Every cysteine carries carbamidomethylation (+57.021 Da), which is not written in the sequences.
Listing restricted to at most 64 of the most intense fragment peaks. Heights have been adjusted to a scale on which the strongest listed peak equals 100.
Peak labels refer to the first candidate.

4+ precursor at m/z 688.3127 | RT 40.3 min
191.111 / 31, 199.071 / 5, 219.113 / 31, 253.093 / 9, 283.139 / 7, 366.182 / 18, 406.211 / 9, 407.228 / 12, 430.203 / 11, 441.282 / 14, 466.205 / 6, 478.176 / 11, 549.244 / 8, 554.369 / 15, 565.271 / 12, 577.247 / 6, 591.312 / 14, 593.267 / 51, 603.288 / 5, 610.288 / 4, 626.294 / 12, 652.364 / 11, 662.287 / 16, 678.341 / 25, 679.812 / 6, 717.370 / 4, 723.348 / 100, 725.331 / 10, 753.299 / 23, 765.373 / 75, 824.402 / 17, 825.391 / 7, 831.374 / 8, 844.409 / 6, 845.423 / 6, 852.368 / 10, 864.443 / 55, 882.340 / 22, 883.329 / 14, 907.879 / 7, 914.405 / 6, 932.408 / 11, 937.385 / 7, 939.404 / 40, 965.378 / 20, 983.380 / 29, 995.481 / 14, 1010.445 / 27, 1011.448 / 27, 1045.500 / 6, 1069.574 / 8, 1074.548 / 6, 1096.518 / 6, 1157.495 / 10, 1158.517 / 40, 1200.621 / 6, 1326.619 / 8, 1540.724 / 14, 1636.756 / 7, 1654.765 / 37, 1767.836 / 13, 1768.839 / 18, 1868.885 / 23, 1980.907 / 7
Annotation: 723.348 is y6; 593.267 is b5; 1654.765 is y14; 983.380 is b8; 1868.885 is y16; 753.299 is b6; 882.340 is b7; 965.378 is b8-H2O; 1768.839 is y15 iso1; 824.402 is y7; 1767.836 is y15; 565.271 is a5; 626.294 is y5; 478.176 is int PGYC; 430.203 is b4; 406.211 is y3; 1326.619 is y11; 1636.756 is y14-H2O; 1980.907 is y17-NH3; 1074.548 is y9; 466.205 is int DNVH
Peptide: DRGTYCETIDNVHDHLTPGYCVK (very high, 99%)
Mods: only the fixed ones
Precursor error: -0.3 ppm
Matched intensity: 40%
Backbone bonds with an ion: 12 of 22
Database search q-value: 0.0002
Protein match: Uncharacterized protein (SMACR_08998, A0A8S9A0Z3)

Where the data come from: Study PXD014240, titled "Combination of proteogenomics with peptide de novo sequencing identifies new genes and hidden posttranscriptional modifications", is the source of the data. Source species: Sordaria macrospora. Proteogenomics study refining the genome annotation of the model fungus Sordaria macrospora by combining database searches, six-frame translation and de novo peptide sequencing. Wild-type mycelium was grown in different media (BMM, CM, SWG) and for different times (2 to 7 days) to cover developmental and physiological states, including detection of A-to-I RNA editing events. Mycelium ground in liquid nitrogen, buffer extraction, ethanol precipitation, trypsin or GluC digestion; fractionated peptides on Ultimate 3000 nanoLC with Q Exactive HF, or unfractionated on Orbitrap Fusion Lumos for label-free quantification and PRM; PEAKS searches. Sample details: strain: R19027 (wild type); genotype: wild type; genome: PRJNA391581; material: mycelium; time: 7 days; medium: BMM liquid medium; method: trypsin digestion, pH 8. Digestion was done with trypsin.